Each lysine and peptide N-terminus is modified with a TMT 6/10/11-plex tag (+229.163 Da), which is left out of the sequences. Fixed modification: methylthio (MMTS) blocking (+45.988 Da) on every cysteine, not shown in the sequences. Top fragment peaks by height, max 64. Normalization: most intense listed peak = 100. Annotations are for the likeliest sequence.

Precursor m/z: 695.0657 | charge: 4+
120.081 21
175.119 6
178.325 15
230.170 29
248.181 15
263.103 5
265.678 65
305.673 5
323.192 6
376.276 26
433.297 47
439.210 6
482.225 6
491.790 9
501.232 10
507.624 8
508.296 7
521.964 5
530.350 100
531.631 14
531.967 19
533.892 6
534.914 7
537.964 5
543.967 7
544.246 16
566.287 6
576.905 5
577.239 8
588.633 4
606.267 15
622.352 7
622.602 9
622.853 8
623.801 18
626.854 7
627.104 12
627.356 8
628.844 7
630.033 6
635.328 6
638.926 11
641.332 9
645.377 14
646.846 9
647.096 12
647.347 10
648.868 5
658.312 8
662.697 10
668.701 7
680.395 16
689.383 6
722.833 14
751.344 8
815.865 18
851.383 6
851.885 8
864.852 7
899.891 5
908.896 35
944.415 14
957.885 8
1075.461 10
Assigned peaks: y1 376.28, y2 433.30, y3 530.35, y3^2 265.68, y4 645.38, y4^2 323.19, b4^2 491.79, b5^2 566.29, b6^2 623.80, b9^3 533.89, b10^2 864.85, b10^3 576.91, b12^2 957.89, b12^3 638.93, b7-H3PO4^2 658.31, b8-H3PO4^2 722.83, b9-H3PO4^2 751.34, b10-H3PO4^2 815.87, b11-H3PO4^2 851.38, b12-H3PO4^2 908.90, b13-H3PO4^2 944.42, b15-H3PO4^2 1075.46, int(FD) 263.10, F immonium 120.08, whole tag 230.17, b10^3+i 577.24, b11-H3PO4^2+i 851.89
Call: EKEHCDS(ph)EGEADAFDPGK (confidence 99%)
PTMs: phosphorylation on S7 | Elemental formula: C105[13C]12H181N25[15N]3O43PS2 | Theoretical neutral mass: 2776.2330 Da | Mass error: +0.3 ppm | Bond coverage: 10 of 17 | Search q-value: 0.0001 | Protein: Bromodomain-containing protein 9 (Brd9, Q3UQU0) | Residues: 97-114 | Observed mass: 2776.234 Da

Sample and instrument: Material from Mus musculus was analysed. Recorded for this sample: strain: C57BL/6J; material: quadriceps muscle; extract: TiO2 phosphopeptide enrichment (acetyl-lysine flow-through); sex: male; mixed groups: young, aged, aged + Corylin, pooled reference. Proteolysis was carried out with trypsin. The mass spectrometer used for acquisition was Orbitrap Fusion Lumos.